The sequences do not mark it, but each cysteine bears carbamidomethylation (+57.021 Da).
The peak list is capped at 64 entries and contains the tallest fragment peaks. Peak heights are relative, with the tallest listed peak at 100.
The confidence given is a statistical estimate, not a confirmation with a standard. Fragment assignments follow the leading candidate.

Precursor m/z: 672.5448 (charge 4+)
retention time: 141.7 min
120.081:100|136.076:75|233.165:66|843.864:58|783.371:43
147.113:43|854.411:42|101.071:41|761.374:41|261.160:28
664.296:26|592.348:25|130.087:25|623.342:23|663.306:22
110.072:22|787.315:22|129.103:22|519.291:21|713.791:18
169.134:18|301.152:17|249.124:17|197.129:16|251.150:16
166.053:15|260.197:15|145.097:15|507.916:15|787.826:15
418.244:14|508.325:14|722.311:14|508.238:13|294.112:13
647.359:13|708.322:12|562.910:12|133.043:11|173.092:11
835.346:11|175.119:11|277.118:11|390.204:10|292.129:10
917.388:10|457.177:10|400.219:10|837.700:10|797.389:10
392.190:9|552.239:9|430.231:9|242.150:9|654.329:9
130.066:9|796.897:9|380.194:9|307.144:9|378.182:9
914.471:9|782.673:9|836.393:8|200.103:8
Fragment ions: [(147.113, "y1 +K"), (260.197, "y2 +I"), (623.342, "y5 +DTF"), (783.371, "y6 +C"), (392.190, "y6^2+"), (854.411, "y7 +A"), (261.160, "b2 +LF"), (390.204, "b3 +E"), (843.864, "b14^2+"), (562.910, "b14^3+"), (917.388, "b15^2+ +M[+15.9949]"), (129.103, "y1-H2O"), (130.087, "y1-NH3"), (836.393, "y7-H2O"), (663.306, "y11-H2O^2+"), (835.346, "b14-NH3^2+"), (233.165, "a2"), (249.124, "internal TF"), (277.118, "internal FE"), (101.071, "imm(Q)"), (110.072, "imm(H)"), (120.081, "imm(F)"), (133.043, "imm(C(cam))")]
Top candidate: LFEFMHETHDGVQDM[+15.9949]ACDTFIK - 0.85
Mods: oxidation on M15; Precursor mass error: -0.0 ppm; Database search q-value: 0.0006; Observed mass: 2686.150 Da

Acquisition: Experimental condition: organism: Gallus gallus; fraction: high-pH fraction 7. Protein digestion was performed with trypsin. Setup: Q Exactive, HCD.